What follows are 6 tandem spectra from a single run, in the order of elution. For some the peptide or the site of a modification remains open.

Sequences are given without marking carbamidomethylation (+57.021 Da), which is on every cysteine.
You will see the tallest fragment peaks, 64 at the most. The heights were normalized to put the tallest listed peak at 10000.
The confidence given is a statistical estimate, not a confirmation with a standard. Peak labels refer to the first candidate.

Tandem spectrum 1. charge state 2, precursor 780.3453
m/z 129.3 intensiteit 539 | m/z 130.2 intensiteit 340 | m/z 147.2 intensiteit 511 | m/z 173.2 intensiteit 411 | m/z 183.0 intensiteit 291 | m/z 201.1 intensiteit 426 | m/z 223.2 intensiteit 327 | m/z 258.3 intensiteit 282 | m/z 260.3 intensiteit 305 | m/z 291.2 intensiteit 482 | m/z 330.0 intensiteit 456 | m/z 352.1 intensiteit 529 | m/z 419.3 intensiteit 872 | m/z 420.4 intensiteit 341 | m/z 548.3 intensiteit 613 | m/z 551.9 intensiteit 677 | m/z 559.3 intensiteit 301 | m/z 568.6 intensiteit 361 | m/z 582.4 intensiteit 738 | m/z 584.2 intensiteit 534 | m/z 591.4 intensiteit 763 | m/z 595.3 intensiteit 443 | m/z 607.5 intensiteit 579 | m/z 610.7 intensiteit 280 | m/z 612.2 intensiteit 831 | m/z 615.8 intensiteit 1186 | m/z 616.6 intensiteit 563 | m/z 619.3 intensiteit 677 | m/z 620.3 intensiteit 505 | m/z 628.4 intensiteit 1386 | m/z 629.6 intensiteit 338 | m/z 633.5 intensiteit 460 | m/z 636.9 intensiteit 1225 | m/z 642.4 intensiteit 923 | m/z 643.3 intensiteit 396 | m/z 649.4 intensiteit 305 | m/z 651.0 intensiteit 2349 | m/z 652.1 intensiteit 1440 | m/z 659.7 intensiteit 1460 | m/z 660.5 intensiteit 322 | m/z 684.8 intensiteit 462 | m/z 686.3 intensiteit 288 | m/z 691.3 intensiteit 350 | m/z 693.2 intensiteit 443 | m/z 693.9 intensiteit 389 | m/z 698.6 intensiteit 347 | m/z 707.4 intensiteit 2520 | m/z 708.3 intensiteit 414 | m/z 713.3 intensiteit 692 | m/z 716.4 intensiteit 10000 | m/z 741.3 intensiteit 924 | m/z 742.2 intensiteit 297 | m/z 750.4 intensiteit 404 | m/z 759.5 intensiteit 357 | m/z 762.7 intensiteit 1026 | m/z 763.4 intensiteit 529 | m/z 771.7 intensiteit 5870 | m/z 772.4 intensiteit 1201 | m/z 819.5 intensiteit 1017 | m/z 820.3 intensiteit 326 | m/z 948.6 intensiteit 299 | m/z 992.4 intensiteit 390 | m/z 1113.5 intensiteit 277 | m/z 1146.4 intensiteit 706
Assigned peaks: y1 +K at 147.2, y2 +I at 260.3, y6 at 819.5, y7 +E at 948.6, b2 +EA at 201.1, b3 +E[+21.9819] at 352.1, b5 +ME at 612.2, b6 +E at 741.3, b10++ at 651.0, b2-H2O at 183.0, b9-NH3 at 1146.4, a2 at 173.2, a5 at 584.2, a6 at 713.3, precursor-H2O++ at 771.7, b6 M+1 at 742.2
Top candidate: EAEMEEHREHIK and a sodium ion in place of a proton (+21.982 Da), position not fixed by the fragments
Estimated confidence: 0.90
Other candidates: -
From protein: Eukaryotic translation initiation factor 4 gamma 1 (EIF4G1, Q04637)

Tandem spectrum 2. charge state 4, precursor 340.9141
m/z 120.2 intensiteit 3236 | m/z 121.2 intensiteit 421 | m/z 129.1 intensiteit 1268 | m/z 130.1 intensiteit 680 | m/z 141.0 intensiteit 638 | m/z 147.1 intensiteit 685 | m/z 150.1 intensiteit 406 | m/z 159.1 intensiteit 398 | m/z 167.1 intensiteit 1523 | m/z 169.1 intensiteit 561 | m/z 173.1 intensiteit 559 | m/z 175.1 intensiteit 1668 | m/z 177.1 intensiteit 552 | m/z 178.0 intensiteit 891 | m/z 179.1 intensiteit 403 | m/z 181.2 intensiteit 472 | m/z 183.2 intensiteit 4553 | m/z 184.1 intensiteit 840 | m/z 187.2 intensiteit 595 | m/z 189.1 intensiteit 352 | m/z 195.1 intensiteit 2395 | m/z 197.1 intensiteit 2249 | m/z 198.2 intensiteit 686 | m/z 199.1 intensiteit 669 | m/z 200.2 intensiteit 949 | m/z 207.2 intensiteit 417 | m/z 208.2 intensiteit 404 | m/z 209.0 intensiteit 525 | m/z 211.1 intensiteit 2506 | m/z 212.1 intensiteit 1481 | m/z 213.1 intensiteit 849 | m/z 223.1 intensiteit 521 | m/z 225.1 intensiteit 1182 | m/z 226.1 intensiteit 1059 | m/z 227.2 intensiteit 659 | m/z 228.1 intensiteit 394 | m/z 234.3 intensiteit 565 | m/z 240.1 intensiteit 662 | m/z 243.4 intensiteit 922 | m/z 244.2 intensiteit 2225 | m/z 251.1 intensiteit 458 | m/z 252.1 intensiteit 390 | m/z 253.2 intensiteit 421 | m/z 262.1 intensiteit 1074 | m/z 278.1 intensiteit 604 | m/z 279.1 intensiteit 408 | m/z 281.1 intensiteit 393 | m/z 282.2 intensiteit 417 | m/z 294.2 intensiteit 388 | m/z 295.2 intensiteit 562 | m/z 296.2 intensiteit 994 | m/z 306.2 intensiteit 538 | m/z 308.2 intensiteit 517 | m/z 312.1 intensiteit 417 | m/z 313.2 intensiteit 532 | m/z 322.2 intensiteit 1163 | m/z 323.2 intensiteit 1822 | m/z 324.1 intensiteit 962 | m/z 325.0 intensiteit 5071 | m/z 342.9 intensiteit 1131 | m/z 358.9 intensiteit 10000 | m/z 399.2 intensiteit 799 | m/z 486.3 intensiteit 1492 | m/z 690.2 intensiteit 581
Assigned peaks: y1 +K at 147.1, y2 +P at 244.2, y4 +EL at 486.3, y5++ +E at 308.2, y6++ +T at 358.9, b5++ at 323.2, y1-H2O at 129.1, b2-NH3 at 211.1, a2 at 200.2
Top candidate: NLEQCTEELPK
Estimated confidence: 0.90
Other candidates: -
Modifications: only the fixed ones; Chemical formula: C56H93N15O22S; Theoretical neutral mass: 1359.6340 Da; Matched intensity: 29%; Backbone bonds with an ion: 5 of 10; Residues whose order the peaks leave open: N1-C5, E8-L9

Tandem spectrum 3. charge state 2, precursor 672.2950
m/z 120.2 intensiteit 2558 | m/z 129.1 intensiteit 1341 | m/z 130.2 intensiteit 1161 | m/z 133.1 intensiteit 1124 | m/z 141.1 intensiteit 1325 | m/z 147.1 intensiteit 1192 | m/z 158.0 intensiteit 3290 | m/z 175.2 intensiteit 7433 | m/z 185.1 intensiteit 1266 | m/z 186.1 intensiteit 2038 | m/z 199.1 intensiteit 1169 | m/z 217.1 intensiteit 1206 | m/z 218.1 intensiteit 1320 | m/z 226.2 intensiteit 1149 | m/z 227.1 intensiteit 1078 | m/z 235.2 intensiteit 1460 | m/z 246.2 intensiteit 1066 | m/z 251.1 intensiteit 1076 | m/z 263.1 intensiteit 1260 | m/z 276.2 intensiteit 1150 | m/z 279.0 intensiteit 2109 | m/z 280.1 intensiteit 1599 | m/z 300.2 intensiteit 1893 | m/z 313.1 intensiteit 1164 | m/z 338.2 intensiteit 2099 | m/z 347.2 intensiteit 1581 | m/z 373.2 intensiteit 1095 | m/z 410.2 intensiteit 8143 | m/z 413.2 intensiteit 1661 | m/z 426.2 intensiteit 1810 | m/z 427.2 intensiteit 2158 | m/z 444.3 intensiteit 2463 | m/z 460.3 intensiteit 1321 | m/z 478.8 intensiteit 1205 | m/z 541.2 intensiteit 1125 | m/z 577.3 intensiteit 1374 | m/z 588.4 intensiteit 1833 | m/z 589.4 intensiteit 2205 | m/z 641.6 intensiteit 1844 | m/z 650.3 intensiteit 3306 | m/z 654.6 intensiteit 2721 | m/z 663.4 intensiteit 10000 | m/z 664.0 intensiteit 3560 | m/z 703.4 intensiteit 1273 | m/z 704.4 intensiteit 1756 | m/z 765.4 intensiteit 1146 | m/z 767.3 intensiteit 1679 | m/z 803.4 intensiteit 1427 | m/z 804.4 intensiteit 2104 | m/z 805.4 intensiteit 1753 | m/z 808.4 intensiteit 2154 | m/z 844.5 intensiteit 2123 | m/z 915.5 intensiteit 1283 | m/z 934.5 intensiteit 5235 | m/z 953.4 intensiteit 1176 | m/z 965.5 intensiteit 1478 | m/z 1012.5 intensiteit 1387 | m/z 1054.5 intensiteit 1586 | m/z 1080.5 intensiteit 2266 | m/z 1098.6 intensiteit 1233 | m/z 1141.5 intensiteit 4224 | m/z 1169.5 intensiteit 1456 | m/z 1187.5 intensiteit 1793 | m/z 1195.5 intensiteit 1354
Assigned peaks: y1 +R at 175.2, y5 at 577.3, y7 +PE at 803.4, y8 +M at 934.5, b2 +NA at 186.1, b4 +SD[+21.9819] at 410.2, b5 +M at 541.2, b7 +PE at 767.3, b11 at 1169.5, a2 at 158.0, y9-NH3 or a10 at 1054.5, y10-NH3 or a11 at 1141.5, precursor-H2O++ at 663.4
Top candidate: NASDMPETITSR plus a sodium ion in place of a proton (+21.982 Da), site not determined
Estimated confidence: 0.35
Other candidates: -

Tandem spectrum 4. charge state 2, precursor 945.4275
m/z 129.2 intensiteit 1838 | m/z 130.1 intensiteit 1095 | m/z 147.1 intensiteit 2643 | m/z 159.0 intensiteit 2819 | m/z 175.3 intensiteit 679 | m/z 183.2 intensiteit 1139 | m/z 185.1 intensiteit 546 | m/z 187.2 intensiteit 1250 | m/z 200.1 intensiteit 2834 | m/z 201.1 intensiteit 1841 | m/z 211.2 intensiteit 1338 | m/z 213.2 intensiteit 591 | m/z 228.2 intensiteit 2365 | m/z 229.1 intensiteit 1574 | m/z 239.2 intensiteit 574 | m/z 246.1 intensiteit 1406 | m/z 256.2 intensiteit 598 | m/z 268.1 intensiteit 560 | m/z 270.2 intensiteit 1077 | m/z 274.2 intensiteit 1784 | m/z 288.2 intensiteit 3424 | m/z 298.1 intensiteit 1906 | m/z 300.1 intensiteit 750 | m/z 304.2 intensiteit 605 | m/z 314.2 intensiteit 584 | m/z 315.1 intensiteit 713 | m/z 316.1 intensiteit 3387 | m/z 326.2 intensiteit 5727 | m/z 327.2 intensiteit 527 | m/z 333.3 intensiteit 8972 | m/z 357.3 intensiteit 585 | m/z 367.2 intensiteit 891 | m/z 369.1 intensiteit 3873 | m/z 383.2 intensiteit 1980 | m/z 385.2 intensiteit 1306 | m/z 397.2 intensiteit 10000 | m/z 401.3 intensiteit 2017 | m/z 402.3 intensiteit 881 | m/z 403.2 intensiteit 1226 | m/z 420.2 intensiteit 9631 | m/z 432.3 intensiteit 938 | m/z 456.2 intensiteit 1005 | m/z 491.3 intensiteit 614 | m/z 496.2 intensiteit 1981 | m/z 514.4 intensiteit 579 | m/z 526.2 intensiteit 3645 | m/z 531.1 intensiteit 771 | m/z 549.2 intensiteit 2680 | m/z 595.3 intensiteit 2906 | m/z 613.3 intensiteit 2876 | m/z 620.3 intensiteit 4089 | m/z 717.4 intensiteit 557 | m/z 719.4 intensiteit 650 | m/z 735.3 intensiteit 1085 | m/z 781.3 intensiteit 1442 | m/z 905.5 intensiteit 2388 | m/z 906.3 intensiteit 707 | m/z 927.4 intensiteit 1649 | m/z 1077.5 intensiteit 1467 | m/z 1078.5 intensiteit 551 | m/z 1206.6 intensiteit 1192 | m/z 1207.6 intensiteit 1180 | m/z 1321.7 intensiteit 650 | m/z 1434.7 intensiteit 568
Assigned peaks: y1 +R at 175.3, y9 at 719.4, y11 +GE at 905.5, y13 +GD at 1077.5, y14 +E at 1206.6, y15 +D at 1321.7, y16 +L at 1434.7, b4 at 385.2, b5 +A at 456.2, b2-H2O at 211.2, b4-H2O at 367.2, a3 at 300.1, a4 at 357.3, y11 M+1 at 906.3, y13 M+1 at 1078.5
Top candidate: N[+0.9840]LVGALDEGDGESAAGSGGGR
Estimated confidence: 0.65
Other candidates: -

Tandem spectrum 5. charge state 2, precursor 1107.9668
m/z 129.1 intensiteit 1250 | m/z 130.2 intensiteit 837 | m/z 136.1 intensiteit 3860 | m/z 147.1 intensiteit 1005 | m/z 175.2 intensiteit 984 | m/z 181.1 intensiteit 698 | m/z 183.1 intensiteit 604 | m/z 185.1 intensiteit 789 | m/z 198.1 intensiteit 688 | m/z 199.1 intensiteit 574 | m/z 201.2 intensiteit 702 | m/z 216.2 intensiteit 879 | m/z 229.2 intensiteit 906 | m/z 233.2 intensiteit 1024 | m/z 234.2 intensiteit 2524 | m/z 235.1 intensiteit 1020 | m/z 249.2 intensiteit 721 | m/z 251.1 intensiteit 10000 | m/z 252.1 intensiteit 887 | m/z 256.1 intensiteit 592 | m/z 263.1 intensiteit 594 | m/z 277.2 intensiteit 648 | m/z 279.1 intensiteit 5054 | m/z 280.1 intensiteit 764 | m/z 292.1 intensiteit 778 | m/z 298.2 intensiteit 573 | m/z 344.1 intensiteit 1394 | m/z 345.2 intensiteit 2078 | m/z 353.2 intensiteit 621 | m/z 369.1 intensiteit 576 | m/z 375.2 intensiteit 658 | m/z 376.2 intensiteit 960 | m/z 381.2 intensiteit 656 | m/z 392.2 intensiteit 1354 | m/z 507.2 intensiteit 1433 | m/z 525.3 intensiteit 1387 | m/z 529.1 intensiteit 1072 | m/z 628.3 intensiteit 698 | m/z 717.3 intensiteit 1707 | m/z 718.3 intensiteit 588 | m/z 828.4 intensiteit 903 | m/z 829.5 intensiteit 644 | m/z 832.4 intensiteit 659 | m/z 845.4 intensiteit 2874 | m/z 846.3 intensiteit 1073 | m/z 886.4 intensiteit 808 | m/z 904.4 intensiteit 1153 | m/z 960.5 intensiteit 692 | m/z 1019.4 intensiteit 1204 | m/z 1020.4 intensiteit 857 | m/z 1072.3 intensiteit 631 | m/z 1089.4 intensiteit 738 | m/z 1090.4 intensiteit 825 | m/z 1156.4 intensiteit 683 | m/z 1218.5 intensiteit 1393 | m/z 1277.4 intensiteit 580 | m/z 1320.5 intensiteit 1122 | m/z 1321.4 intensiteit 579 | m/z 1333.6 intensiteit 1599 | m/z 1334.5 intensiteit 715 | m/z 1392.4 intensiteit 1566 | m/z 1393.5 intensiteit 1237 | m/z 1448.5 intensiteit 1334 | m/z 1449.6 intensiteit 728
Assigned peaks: y1 +K at 147.1, y2 +S at 234.2, y4 +YQ at 525.3, y8 at 960.5, y9 +E at 1089.4, y10 +E at 1218.5, y11 +D at 1333.6, y12 +D at 1448.5, b2 +DY at 279.1, b3 +L at 392.2, b4 +D at 507.2, b11 at 1392.4, y1-H2O at 129.1, y2-H2O at 216.2, y3-H2O at 344.1, y3-NH3 at 345.2, a2 at 251.1, imm Y at 136.1, y11 M+1 at 1334.5, b11 M+1 at 1393.5, y12 M+1 at 1449.6
Top candidate: DYLDFLDDEEDQGIYQSK and a sodium ion in place of a proton (+21.982 Da), position not fixed by the fragments
Estimated confidence: 0.90
Other candidates: -
From protein: DNA replication licensing factor MCM3 (MCM3, P25205)

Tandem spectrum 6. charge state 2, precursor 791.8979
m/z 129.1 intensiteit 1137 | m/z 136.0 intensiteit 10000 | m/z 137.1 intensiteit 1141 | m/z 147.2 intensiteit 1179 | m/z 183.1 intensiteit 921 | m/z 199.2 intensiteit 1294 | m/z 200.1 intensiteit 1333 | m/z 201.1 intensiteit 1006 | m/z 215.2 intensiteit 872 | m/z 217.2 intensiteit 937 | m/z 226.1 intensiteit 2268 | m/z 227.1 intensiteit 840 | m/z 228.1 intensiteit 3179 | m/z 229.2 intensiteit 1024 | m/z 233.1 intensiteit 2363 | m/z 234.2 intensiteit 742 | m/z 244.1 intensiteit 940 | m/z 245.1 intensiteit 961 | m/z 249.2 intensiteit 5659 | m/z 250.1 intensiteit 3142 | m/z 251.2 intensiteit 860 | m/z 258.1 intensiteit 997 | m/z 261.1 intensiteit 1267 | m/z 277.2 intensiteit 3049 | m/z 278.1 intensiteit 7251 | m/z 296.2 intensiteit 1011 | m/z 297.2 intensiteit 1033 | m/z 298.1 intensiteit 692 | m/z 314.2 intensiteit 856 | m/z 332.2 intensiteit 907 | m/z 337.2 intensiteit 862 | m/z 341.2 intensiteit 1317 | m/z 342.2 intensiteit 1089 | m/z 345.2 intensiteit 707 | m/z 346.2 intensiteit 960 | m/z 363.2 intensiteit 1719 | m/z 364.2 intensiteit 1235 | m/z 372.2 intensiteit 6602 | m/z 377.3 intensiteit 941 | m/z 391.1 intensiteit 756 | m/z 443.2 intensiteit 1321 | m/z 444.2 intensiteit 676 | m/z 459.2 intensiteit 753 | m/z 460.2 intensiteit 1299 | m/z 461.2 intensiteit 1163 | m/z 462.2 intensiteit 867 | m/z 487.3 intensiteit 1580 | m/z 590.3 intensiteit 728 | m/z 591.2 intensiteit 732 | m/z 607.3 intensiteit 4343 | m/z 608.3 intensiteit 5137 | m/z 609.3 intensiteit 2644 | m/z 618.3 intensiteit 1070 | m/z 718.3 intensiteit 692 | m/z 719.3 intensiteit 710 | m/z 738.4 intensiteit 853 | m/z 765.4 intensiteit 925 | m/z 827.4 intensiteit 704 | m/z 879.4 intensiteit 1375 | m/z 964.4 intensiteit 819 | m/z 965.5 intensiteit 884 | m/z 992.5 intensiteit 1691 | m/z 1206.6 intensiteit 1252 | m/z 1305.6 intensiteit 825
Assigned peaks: y1 +K at 147.2, y3 +PQ at 372.2, y4 +D at 487.3, y5 +M at 618.3, y6 +F at 765.4, y7 +N at 879.4, y8 +L at 992.5, y10 +TL at 1206.6, y11 +V at 1305.6, b2 +YN at 278.1, b3 +V at 377.3, b5 +TL at 591.2, b8 +LNF at 965.5, y1-H2O at 129.1, y2-NH3 at 258.1, b2-NH3 at 261.1, b4-H2O at 460.2
Top candidate: YNVTLLNFMDPQK
Estimated confidence: 0.99
Other candidates: -
Modifications: none; Chemical formula: C72H111N17O21S; Theoretical neutral mass: 1581.7861 Da; Matched intensity: 29%; Backbone bonds with an ion: 9 of 12; From protein: Alpha-ketoglutarate-dependent dioxygenase FTO (FTO, Q9C0B1); Residues whose order the peaks leave open: Y1-N2, T4-L5, P11-Q12

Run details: The sample is from Homo sapiens. Recorded for this sample: run type: fraction series; strain: HCCLM3; material: cultured cells; health: hepatocellular carcinoma; medium: DMEM with 10% fetal bovine serum; extract: whole-cell lysate tryptic peptides, high-pH reversed-phase fractionated; fraction: 1. The digestion used trypsin. Fragment spectra were generated by HCD and measured on Q Exactive HF. MS2 resolution: low (0.5 m/z tolerance).